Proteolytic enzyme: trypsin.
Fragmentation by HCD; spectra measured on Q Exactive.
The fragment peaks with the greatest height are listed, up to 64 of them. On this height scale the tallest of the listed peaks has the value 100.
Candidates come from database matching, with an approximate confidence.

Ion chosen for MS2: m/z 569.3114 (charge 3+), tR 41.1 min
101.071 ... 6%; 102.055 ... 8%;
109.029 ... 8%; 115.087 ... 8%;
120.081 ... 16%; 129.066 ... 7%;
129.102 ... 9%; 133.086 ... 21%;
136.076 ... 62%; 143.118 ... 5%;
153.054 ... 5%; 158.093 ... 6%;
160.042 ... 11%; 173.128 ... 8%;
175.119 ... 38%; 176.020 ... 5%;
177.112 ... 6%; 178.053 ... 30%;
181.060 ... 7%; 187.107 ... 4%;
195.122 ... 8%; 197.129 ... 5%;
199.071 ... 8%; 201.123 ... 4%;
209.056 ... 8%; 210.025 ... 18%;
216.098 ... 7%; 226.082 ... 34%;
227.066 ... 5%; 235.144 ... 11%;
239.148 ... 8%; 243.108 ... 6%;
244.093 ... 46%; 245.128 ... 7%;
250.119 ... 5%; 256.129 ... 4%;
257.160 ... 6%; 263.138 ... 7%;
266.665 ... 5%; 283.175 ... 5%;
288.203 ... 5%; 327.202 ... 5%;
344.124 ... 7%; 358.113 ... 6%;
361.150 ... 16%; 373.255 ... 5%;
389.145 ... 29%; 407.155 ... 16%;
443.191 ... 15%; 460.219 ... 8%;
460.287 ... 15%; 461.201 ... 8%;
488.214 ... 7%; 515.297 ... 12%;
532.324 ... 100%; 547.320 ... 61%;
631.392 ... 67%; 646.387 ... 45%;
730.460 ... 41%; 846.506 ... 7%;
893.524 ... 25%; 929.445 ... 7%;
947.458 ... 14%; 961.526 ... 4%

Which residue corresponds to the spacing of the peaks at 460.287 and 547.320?
The gap is 87.033, which matches serine (S), residue mass 87.032.

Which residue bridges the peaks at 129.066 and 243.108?
The difference is 114.042, which corresponds to asparagine (N), residue mass 114.043.

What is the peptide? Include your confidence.
AGNFNKLDSIVSSVVR, probability 99%

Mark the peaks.
y(5) = 547.32, y(6) = 646.39, y(1) = 175.12, b(3)-NH3 = 226.08, Imm-F = 120.08, y(4) = 460.29, b(9) = 947.46, b(9)-H2O = 929.45, b(2) = 129.07, y(8) = 846.51, y(1)-NH3 = 158.09, b(3) = 243.11, y(2)-NH3 = 257.16, a(2) = 101.07, y(3) = 373.26, y(9) = 961.53

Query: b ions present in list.
b2, b3 and b9.

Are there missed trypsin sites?
Total missed: 1 (after K6).

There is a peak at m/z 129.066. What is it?
The ion b(2) accounts for m/z 129.066: the first 2 residues (AG), charge 1+.

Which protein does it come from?
VWFA domain-containing protein (A0A1I8JFZ9), residues 716 to 731 (shared; other genes: 13).